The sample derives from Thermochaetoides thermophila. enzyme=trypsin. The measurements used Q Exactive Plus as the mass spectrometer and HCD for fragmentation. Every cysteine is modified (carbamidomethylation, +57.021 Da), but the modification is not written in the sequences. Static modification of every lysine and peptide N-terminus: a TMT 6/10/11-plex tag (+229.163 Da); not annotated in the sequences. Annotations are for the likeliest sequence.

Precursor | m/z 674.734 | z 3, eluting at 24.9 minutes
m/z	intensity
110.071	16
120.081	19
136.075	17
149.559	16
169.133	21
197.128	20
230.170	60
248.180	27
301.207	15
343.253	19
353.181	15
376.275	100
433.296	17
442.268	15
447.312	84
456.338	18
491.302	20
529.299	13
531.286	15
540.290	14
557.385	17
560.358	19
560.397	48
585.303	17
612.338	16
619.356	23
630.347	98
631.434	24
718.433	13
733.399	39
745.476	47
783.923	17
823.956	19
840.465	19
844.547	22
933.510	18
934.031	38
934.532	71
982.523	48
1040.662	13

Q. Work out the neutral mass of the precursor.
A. Using (m/z − 1.00728) × 3, the mass is 2021.180 Da.

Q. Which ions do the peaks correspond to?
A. y1 +K (376.275), y2 +A (447.312), y3 +L (560.397), y4 +A (631.434), y5 +N (745.476), y6 +V (844.547), y8 +PV (1040.662), b1 +A (301.207), b3 +PM (529.299), b4 +T (630.347), b8 (982.523), b4-H2O (612.338), int(PV-CO) (169.133), int(PV) (197.128), int(TPPG) (353.181), tag ion (230.170)

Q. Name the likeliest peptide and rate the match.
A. APMTPPGTPVVNALAK (prob. 0.90)

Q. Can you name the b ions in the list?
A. b1, b3, b4 and b8.

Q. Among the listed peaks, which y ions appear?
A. y1, y2, y3, y4, y5, y6 and y8.

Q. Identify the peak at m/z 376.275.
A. The ion at m/z 376.275 is y1, corresponding to the last residue (K), charge 1+.